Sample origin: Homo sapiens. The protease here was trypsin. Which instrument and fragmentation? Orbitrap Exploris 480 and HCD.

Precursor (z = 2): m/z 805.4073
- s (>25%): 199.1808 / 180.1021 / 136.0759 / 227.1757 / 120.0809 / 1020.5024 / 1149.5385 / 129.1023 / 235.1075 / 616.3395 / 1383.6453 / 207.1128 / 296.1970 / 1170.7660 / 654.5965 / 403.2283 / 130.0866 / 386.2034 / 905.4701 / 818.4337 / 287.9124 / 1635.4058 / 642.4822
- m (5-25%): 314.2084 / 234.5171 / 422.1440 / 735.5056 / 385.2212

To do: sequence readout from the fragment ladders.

Since the precursor at m/z 805.4073 has charge 2+, its neutral mass is 1608.800 Da.

y ladder, starting at 19.018 for water plus a proton, read from the C-terminus:
y? 403.2283: +384.2105 = a gap, left open
y? 616.3395: +213.1112 = a gap, perhaps G + R, or N + V
y? 818.4337: +202.0942 = a gap, perhaps A + M, or C + V, or T + T
y? 905.4701: +87.0364 = S
y? 1020.5024: +115.0323 = D
y? 1149.5385: +129.0361 = E
y? 1383.6453: +234.1068 = a gap, perhaps A + Y, or F + S, or H + P
Remainder from the last y ion to MH+: 226.16 = tentatively L/I + L/I

The b ions, taken from the N-terminus, build up from a proton (1.007):
b2 227.1757: +226.1684 = tentatively L/I + L/I
b3 314.2084: +87.0327 = S

From b 314.2084, y 1149.5385 and the neutral mass: 147.07 = F

These steps get as far as <226.1684>SFEDS<202.0942><213.1112><384.2105>, leaving the gaps open.

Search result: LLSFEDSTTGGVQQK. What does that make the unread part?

The gap of 226.1684 is LL, calculated 226.168.
The gap of 202.0942 is TT, calculated 202.095.
The gap of 213.1112 is GGV, calculated 213.111.
The gap of 384.2105 is QQK, calculated 384.212.
Whole peptide: calculated 1608.800 Da, measured 1608.800.

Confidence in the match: firm
Assigned peaks:
120.0809  immonium F
129.1023  y1-H2O
130.0866  y1-NH3
199.1808  a2
207.1128  internal SF-CO
227.1757  b2
235.1075  internal SF
296.1970  b3-H2O
314.2084  b3
385.2212  y3-H2O
386.2034  y3-NH3
403.2283  y3
616.3395  y6
818.4337  y8
905.4701  y9
1020.5024  y10
1149.5385  y11
1383.6453  y13